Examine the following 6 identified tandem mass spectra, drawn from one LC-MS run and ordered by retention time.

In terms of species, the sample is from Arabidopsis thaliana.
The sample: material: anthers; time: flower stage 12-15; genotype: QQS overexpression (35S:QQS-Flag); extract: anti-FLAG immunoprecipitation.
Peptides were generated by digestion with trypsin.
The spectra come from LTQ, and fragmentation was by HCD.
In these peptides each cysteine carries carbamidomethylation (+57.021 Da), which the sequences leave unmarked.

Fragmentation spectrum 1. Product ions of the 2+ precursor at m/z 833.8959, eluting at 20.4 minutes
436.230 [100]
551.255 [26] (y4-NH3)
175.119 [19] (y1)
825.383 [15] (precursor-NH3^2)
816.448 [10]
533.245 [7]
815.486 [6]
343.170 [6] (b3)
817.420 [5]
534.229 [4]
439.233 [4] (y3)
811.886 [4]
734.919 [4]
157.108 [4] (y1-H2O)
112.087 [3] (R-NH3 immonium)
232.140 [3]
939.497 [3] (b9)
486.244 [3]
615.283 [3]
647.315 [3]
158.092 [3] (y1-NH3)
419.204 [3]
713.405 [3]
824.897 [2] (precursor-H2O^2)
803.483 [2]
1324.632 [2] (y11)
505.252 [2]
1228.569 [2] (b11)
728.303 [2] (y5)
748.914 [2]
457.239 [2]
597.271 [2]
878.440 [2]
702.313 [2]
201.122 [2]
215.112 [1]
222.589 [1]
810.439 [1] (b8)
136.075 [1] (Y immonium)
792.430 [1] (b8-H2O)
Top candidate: RGEGPTLVECETYR
Confidence: 90%

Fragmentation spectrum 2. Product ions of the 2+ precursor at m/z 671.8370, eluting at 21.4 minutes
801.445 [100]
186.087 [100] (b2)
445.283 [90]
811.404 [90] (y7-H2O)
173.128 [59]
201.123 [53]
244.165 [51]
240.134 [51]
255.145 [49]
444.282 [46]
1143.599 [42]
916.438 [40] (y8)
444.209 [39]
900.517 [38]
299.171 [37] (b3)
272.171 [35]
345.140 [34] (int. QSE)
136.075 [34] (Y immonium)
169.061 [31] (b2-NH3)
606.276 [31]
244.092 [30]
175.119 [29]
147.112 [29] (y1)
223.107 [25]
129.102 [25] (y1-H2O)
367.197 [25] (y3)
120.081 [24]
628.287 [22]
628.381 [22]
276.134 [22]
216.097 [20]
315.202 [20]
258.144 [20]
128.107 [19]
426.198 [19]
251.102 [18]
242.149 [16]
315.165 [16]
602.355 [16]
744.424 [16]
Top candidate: GQLQSEAYVGYK
Confidence: 90%

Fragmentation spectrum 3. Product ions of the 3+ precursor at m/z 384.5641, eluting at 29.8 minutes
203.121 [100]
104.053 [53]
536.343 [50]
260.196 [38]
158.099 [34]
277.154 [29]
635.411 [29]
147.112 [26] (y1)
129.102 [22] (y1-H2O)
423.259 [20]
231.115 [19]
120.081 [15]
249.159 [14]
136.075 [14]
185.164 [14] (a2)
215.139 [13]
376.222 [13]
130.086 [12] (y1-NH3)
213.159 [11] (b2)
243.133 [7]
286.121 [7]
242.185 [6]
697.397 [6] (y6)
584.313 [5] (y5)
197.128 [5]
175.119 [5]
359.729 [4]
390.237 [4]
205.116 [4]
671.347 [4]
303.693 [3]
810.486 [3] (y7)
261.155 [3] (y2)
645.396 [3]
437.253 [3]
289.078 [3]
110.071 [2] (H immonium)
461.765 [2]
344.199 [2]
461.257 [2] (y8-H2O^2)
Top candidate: VLEILSHVNK
Confidence: 90%

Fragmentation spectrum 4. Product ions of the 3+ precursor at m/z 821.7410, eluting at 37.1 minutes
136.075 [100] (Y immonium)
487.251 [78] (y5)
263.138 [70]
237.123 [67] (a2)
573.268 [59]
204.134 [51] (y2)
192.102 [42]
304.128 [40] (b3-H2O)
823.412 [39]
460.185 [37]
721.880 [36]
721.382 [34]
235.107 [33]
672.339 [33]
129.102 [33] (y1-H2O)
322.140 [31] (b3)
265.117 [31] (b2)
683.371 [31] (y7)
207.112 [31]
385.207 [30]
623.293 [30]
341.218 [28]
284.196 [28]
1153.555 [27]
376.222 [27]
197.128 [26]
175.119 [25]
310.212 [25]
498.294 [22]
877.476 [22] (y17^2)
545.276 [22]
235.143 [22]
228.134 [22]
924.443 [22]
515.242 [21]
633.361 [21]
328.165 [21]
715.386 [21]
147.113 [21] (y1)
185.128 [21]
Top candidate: YTGMEQLDVIDTQTGKPVPADGK
Confidence: 90%

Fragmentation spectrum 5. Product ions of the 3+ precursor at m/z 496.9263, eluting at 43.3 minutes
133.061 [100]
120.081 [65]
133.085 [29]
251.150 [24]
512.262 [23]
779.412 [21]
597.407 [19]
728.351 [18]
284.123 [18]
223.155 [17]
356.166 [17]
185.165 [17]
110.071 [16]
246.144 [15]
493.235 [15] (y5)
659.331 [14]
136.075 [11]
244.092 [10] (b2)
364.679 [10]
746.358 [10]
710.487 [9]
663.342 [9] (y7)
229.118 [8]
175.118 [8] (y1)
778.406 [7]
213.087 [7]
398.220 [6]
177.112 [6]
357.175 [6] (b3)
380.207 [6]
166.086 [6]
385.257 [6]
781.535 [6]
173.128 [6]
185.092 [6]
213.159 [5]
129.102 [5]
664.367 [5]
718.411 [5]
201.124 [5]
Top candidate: DQILDQLGLGSSSR
Confidence: 90%

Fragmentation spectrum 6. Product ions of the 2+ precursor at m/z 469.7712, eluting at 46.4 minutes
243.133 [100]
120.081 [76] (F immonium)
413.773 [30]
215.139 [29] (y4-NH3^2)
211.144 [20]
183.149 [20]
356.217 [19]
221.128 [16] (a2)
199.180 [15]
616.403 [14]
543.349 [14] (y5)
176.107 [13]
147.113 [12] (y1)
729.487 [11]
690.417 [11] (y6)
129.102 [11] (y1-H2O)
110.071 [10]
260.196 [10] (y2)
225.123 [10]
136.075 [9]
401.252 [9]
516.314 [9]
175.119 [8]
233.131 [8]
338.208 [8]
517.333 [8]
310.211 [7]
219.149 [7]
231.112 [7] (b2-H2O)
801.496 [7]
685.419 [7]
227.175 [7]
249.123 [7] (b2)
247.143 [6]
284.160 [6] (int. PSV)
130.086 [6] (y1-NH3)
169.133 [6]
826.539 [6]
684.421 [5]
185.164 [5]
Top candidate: FTFPSVLK
Confidence: 98%